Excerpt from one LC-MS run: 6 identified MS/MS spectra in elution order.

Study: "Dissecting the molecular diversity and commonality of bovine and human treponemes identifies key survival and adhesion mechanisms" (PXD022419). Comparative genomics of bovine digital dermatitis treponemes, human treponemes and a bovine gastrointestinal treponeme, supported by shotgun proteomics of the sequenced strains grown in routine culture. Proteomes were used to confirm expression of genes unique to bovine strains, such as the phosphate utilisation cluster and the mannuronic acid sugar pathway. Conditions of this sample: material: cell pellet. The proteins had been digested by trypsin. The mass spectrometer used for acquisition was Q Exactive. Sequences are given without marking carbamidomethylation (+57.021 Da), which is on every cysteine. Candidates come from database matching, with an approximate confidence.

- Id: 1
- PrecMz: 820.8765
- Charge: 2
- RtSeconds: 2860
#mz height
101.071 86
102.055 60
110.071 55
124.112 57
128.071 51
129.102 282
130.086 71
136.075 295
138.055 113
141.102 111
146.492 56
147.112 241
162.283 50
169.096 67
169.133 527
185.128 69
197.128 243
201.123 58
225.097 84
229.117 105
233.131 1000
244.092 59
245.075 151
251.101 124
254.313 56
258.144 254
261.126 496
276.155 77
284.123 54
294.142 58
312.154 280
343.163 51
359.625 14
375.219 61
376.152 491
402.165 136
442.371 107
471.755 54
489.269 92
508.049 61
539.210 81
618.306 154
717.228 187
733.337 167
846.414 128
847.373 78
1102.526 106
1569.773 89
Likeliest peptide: M[Oxidation]LDYQQLDENVEK
Probability: 99%
PTMs: oxidation on M1
Calculated mass: 1639.7400 Da
Error: -0.9 ppm
Share of listed intensity explained: 69%
Matched peaks:
233.131	a2
261.126	b2
376.152	b3
136.075	Imm-Y
129.102	y1-H2O
312.154	b3-CH4SO
258.144	y2-H2O
197.128	b2-CH4SO
147.112	y1
733.337	y6
618.306	y5
245.075	internal-DE
846.414	y7
1102.526	y9
229.117	internal-LD
489.269	y4
101.071	Imm-Q
539.210	b4
276.155	y2
130.086	y1-NH3
375.219	y3
102.055	Imm-E
244.092	internal-EN
201.123	internal-LD-CO

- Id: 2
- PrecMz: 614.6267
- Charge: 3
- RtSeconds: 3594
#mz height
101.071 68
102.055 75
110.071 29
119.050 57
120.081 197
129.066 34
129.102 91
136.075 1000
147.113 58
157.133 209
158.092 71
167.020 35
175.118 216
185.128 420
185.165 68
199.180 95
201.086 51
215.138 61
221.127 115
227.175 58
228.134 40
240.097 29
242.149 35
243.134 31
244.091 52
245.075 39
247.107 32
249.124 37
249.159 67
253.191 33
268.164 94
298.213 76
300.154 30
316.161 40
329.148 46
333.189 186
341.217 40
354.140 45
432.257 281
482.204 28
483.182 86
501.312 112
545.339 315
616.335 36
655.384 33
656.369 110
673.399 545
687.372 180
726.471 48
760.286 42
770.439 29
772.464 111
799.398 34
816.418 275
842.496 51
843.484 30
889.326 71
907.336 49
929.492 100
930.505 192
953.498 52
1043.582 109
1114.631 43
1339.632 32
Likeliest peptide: QQNEYDEYVQLVSAR
Probability: 99%
PTMs: none
Calculated mass: 1840.8592 Da
Error: -0.5 ppm
Share of listed intensity explained: 52%
Matched peaks:
136.075	Imm-Y
673.399	y6
545.339	y5
432.257	y4
175.118	y1
333.189	y3
772.464	y7
656.369	y6-NH3
483.182	b4-NH3
102.055	Imm-E
158.092	y1-NH3
889.326	b7-H2O
101.071	a1
244.091	internal-NE
907.336	b7
354.140	b3-NH3
760.286	b6-H2O
316.161	y3-NH3
228.134	internal-VQ
341.217	internal-VQL
245.075	internal-DE
242.149	internal-QL
655.384	y6-H2O
240.097	b2-NH3
482.204	b4-H2O
Likely also present: IALLEADVNLR, 2+, precursor 613.86. Ions: b2 185.128, b3 298.213, y4 501.312, y5 616.335, y6 687.372, y7 816.418

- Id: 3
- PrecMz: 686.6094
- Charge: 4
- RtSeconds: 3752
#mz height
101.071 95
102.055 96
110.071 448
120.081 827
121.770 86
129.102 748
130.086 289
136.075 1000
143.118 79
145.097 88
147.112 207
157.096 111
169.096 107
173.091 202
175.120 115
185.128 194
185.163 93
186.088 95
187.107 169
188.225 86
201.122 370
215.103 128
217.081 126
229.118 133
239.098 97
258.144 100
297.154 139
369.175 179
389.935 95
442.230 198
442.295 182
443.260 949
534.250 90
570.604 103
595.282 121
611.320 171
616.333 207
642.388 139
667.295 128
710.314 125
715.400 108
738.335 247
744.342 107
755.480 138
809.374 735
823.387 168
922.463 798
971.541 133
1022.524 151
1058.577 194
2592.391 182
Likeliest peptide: VDSLDHAALVATTDIYSDTLAKPAQK
Probability: 90%
PTMs: none
Calculated mass: 2742.4076 Da
Error: +0.3 ppm
Share of listed intensity explained: 69%
Matched peaks:
136.075	Imm-Y
443.260	y4
922.463	b9
129.102	y1-H2O
809.374	b8
110.071	Imm-H
201.122	internal-SL
130.086	y1-NH3
738.335	b7
147.112	y1
173.091	internal-AT
185.128	internal-AL
1058.577	y10
611.320	y11 2+
187.107	a2
642.388	y6
297.154	internal-PAQ
755.480	y7
971.541	y9
229.118	internal-LD
667.295	b6
215.103	b2
217.081	internal-TD
169.096	internal-PA
258.144	y2-NH3
101.071	Imm-Q
145.097	internal-AT-CO

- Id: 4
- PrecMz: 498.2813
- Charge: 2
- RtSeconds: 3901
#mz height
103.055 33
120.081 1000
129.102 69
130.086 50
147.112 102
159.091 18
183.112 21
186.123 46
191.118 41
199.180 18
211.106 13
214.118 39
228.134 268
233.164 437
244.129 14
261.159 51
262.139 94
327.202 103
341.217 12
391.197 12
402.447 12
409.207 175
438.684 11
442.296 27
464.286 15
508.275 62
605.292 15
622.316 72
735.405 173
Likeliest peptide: FILNVFDK
Probability: 99%
PTMs: none
Calculated mass: 994.5488 Da
Error: -0.7 ppm
Share of listed intensity explained: 93%
Matched peaks:
120.081	Imm-F
233.164	a2
228.134	internal-LN
409.207	y3
735.405	y6
327.202	internal-LNV
147.112	y1
262.139	y2
622.316	y5
129.102	y1-H2O
508.275	y4
261.159	b2
130.086	y1-NH3
186.123	internal-NV-CO
214.118	internal-NV
605.292	y5-NH3
244.129	y2-H2O
341.217	internal-ILN
391.197	y3-H2O

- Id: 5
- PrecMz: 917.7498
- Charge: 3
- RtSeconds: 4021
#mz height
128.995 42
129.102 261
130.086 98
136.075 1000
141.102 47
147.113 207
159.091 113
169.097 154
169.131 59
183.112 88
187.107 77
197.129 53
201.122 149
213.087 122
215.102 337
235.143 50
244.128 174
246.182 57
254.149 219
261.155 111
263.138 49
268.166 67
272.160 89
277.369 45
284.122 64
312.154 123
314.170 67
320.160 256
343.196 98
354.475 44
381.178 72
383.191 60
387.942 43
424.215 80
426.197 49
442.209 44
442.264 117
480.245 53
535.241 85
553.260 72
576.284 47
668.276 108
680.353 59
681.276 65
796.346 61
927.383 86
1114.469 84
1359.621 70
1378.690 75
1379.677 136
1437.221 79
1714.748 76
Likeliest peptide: VDVPAPDVNTNGQIM[Oxidation]AWMQDEYNK
Probability: 90%
PTMs: oxidation on M15
Calculated mass: 2750.2316 Da
Error: -1.5 ppm
Share of listed intensity explained: 62%
Matched peaks:
136.075	Imm-Y
215.102	b2
129.102	y1-H2O
147.113	y1
244.128	y2-NH3
169.097	internal-PA
312.154	internal-DVP
213.087	internal-PD
159.091	Imm-W
261.155	y2
130.086	y1-NH3
927.383	y7
424.215	y3
187.107	a2
553.260	y4
381.178	internal-PAPD
314.170	b3
268.166	internal-VPA
284.122	internal-APD
796.346	y6
383.191	internal-DVPA
169.131	internal-VP-CO
480.245	internal-PAPDV
197.129	internal-VP
426.197	internal-PDVN
141.102	internal-PA-CO

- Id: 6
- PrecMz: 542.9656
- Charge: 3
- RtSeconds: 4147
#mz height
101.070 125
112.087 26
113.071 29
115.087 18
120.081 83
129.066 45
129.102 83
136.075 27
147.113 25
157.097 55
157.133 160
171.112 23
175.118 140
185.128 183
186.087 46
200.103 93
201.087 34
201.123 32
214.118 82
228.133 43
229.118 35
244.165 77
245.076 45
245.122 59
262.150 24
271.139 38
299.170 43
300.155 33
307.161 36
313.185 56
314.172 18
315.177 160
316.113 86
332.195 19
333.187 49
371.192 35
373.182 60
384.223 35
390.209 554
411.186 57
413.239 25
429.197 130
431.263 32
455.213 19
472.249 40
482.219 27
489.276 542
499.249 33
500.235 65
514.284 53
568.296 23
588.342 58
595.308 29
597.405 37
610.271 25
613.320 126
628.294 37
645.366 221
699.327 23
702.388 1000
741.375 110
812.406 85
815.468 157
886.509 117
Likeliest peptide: LAEDLAQALGGVVGASR
Probability: 98%
PTMs: none
Calculated mass: 1625.8737 Da
Error: +0.8 ppm
Share of listed intensity explained: 86%
Matched peaks:
702.388	y8
390.209	y4
489.276	y5
645.366	y7
185.128	b2
315.177	y3-H2O
157.133	a2
815.468	y9
175.118	y1
429.197	b4
613.320	b6
101.070	Imm-Q
886.509	y10
741.375	b7
200.103	internal-AQ
316.113	internal-AED
812.406	b8
129.102	internal-GV-CO
214.118	internal-GGV
373.182	y4-NH3
245.122	y2-NH3
588.342	y6
411.186	b4-H2O
313.185	internal-LAQ
157.097	internal-GV
333.187	y3
129.066	internal-GA
245.076	internal-ED
228.133	internal-LGG
299.170	internal-ALGG
472.249	y5-NH3
271.139	internal-AQA
384.223	internal-LAQA
229.118	internal-DL
201.087	internal-AE
300.155	internal-DLA
201.123	internal-DL-CO
595.308	b6-H2O
112.087	Imm-R-NH3
262.150	y2
171.112	internal-LG
314.172	b3